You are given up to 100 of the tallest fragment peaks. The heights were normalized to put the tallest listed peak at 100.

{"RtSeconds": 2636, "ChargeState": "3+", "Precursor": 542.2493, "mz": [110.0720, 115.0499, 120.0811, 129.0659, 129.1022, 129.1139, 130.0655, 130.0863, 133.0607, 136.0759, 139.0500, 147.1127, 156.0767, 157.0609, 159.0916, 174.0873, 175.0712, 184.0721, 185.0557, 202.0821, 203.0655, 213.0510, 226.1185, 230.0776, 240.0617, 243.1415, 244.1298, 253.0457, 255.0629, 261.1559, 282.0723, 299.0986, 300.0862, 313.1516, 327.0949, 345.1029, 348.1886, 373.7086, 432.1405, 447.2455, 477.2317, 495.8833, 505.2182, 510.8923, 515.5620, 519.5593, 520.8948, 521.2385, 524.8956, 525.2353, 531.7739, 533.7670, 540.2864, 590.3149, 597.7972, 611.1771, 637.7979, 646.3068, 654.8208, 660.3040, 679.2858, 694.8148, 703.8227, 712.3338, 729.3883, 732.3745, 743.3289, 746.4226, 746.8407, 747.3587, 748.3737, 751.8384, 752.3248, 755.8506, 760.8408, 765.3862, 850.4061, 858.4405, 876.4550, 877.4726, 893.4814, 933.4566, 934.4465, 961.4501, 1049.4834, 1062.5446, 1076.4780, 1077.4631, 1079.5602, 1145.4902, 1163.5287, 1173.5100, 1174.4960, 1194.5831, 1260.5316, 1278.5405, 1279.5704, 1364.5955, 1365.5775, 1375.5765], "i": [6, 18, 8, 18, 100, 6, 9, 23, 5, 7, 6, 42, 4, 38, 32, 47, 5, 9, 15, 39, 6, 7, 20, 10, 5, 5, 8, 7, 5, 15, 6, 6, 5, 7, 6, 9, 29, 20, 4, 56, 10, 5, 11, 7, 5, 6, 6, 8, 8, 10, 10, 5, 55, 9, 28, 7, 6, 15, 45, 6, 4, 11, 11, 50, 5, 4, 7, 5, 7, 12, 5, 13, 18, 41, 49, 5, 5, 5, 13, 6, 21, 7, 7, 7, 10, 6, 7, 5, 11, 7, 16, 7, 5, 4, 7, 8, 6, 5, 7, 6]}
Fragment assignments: y1-H2O 129.1022 | y7 2+ 447.2455 | y8 2+ 540.2864 | y11 2+ 712.3338 | a2 174.0873 | y10 2+ 654.8208 | y1 147.1127 | y12 2+ 755.8506 | b2 202.0821 | imm(W) 159.0916 | y3 348.1886 | y9 2+ 597.7972 | y1-NH3 130.0863 | y7 893.4814 | y6 2+ 373.7086 | b2-NH3 185.0557 | y10-NH3 2+ 646.3068 | y2 261.1559 | y7-NH3 876.4550 | y11-NH3 2+ 703.8227 | y8 1079.5602 | y4 477.2317 | y8-NH3 2+ 531.7739 | internal-DN 230.0776 | y5 590.3149 | b2-H2O 184.0721 | internal-DND 345.1029 | imm(F) 120.0811 | y2-NH3 244.1298 | b10-NH3 1260.5316 | y12-H2O 2+ 746.8407 | b3-H2O 299.0986 | internal-SD 203.0655 | y8-NH3 1062.5446 | imm(R) 129.1139 | b3-NH3 300.0862 | b11 1364.5955 | internal-SD-CO 175.0712 | y6-NH3 729.3883 | y6 746.4226 | y9 1194.5831
Best hit: NSDNDWFRLESNK
P(correct): 99%
Molecular formula: C69H101N21O25
Error: -1.0 ppm
Intensity explained: 62%
Cleavages seen: 12 of 12
Taxon: Mus musculus

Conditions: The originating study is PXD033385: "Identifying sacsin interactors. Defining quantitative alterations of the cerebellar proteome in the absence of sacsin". The study's record names Homo sapiens and Mus musculus. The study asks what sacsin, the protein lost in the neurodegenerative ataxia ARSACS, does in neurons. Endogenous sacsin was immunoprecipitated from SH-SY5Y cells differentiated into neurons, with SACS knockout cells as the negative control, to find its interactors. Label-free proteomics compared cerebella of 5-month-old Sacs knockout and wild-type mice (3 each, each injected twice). Conditions of this sample: strain: C57BL/6; material: cerebellum; genotype: wild type; extract: whole tissue lysate (8 M urea); method: Orbitrap Exploris 480. For digestion, trypsin was used. These are HCD spectra.